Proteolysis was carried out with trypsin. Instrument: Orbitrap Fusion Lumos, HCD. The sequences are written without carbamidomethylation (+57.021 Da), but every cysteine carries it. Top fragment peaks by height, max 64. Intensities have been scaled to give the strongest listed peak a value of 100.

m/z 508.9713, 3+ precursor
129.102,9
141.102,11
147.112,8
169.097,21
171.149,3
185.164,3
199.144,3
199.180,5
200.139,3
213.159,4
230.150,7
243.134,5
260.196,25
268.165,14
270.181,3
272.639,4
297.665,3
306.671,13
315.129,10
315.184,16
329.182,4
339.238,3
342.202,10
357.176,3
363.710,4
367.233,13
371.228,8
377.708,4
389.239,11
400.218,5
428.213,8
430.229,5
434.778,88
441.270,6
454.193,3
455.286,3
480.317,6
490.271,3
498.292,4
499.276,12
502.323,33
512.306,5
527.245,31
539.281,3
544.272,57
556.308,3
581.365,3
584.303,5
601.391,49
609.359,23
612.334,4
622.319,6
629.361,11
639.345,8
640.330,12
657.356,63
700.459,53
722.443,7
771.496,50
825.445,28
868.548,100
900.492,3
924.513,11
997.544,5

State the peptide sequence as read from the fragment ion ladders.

For precursor m/z 508.9713 and charge 3+: neutral mass 1523.892 Da.

Series: y; read from: C-terminus; start: water plus a proton (19.018):
y1 147.112: +128.094 = K
y2 260.196: +113.084 = L/I
y3 389.239: +129.043 = E
y4 502.323: +113.084 = L/I
y5 601.391: +99.068 = V
y6 700.459: +99.068 = V
y7 771.496: +71.037 = A
y8 868.548: +97.052 = P
Interval from the last y ion to the full peptide (MH+): 656.35 = a gap (residues unknown)

b-ion ladder, read starting at the N-terminus, from a single proton (1.007):
b2 230.150: +229.143 = a gap that fits K + T (order open)
b4 430.229: +200.079 = a gap that fits A + E (order open)
b5 544.272: +114.043 = N
b6 657.356: +113.084 = L/I
b8 825.445: +168.089 = a gap that fits A + P (order open)
b9 924.513: +99.068 = V

Partial sequence: [229.143][200.079]NLPAVVLELK. Mass does not tell L from I, so L stands for either.

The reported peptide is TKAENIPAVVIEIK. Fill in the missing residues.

Gap 229.143 -> TK (229.143)
Gap 200.079 -> AE (200.080)
Peptide mass: 1523.892 Da (calculated).

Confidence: almost certain, 99%
Ions assigned: y1 at 147.112; y2 at 260.196; y3 at 389.239; y4 at 502.323; y5 at 601.391; y6 at 700.459; y7 at 771.496; y8 at 868.548; y8^2+ at 434.778; b2 at 230.150; b4 at 430.229; b5 at 544.272; b5^2+ at 272.639; b6 at 657.356; b6^2+ at 329.182; b7^2+ at 377.708; b8 at 825.445; b9 at 924.513; y1-18 at 129.102; y3-18 at 371.228; b5-17 at 527.245; b6-18 at 639.345; b6-17 at 640.330; a6 at 629.361; internal-PA-28 at 141.102; internal-PA at 169.097; internal-VV-28 at 171.149; internal-VI-28 at 185.164; internal-VV at 199.144; internal-KA at 200.139; internal-VI at 213.159; internal-IE at 243.134; internal-PAV at 268.165; internal-AVV at 270.181; internal-AEN at 315.129; internal-VIE at 342.202; internal-ENI at 357.176; internal-PAVV at 367.233; internal-AENI at 428.213; internal-VVIE at 441.270; internal-VIEI at 455.286; internal-PAVVI at 480.317; internal-PAVVIE at 609.359